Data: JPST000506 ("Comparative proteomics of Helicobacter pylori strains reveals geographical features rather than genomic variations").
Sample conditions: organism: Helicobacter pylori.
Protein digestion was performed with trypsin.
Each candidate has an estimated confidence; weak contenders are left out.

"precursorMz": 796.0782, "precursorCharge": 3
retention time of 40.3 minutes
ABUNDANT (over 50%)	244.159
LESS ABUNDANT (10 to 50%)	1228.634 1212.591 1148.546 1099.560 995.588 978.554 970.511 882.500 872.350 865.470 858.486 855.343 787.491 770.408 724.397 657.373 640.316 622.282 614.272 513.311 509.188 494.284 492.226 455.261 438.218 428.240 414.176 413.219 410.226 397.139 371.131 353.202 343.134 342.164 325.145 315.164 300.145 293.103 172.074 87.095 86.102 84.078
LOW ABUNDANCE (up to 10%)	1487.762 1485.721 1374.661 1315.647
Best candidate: GLGNILSNIIYEESLNNNAIPK
Match confidence: 0.90
Modifications: none
Chemical formula: C105H172N28O35
Theoretical neutral mass: 2385.2540 Da
Precursor mass error: -17.3 ppm
Bonds covered: 6 of 21
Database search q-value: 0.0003
Precursor neutral mass: 2385.213 Da
Matched peaks: 315.164 = int LSN, 325.145 = b4-NH3, 343.134 = int NNN, 414.176 = int NNNA, 455.261 = b5, 509.188 = int YEES, 770.408 = y7, 865.470 = b9-NH3, 882.500 = b9, 978.554 = b10-NH3, 995.588 = b10, 1099.560 = y10, 1228.634 = y11, 1374.661 = y12-NH3, 1487.762 = y13-NH3